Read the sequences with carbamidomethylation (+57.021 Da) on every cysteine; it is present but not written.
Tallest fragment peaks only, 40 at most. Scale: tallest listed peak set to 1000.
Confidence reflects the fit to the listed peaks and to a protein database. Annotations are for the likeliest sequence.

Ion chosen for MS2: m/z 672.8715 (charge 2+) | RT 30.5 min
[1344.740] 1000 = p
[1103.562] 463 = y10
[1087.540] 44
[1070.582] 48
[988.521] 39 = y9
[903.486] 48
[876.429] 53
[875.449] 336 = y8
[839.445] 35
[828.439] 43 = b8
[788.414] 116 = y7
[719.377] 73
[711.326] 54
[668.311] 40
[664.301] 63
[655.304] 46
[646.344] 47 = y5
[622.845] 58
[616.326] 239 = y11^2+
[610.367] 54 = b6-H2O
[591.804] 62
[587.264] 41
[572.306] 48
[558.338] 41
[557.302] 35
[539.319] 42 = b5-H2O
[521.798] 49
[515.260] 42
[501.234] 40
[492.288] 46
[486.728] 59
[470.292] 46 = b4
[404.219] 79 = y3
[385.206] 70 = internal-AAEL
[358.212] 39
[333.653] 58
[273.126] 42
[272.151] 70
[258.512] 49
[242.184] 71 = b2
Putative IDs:
  IKDLSAAELQEK: 0.99
PTMs: none; Molecular formula: C58H101N15O21; Matched intensity: 67%; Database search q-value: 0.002; From protein: Large ribosomal subunit protein uL29 (rpmC, A5FMZ2); Termini: one end was not made by the enzyme

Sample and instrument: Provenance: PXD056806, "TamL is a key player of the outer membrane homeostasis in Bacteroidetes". The specimen is from Flavobacterium johnsoniae. Conditions of this sample: medium: CYE medium. Proteins were proteolysed with trypsin. MS/MS acquired on timsTOF Pro.